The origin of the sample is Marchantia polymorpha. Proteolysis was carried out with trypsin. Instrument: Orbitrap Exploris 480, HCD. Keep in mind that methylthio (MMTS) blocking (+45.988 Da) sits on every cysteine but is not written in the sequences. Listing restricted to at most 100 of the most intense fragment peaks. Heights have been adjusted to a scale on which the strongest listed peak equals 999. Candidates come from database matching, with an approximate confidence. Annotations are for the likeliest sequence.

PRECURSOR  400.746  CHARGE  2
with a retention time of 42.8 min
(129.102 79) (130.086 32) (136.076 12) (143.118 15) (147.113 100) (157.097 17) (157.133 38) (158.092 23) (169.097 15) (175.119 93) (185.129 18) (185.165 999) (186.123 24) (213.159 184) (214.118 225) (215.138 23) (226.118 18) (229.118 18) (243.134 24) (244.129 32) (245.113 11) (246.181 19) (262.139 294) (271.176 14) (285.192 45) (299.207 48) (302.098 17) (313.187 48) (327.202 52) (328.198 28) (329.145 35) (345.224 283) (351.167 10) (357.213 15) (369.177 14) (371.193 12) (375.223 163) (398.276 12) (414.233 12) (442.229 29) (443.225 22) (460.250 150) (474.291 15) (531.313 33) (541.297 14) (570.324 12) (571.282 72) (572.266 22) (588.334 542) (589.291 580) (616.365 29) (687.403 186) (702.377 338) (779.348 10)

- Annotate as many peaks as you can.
  147.11 -> y1, 262.14 -> y2, 375.22 -> y3, 474.29 -> y4, 531.31 -> y5, 588.33 -> y6, 687.40 -> y7, 213.16 -> b2, 327.20 -> b4, 129.10 -> y1-H2O, 130.09 -> y1-NH3, 244.13 -> y2-H2O, 245.11 -> y2-NH3, 357.21 -> y3-H2O, 570.32 -> y6-H2O, 185.17 -> a2, 299.21 -> a4, 157.10 -> internal VG, 214.12 -> internal VGG, 229.12 -> internal ID, 313.19 -> internal VGGV

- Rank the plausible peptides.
  LVGGVIDK
How sure: 99%

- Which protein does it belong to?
  Uncharacterized protein (Mp_6g00580, A0AAF6BM42), residues 186 to 193; number of other genes with the same peptide: 1.

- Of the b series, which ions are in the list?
  b2 and b4.

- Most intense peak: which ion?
  The ion observed at m/z 185.165 is a2. It represents the first 2 residues (LV), charge 1+, minus CO.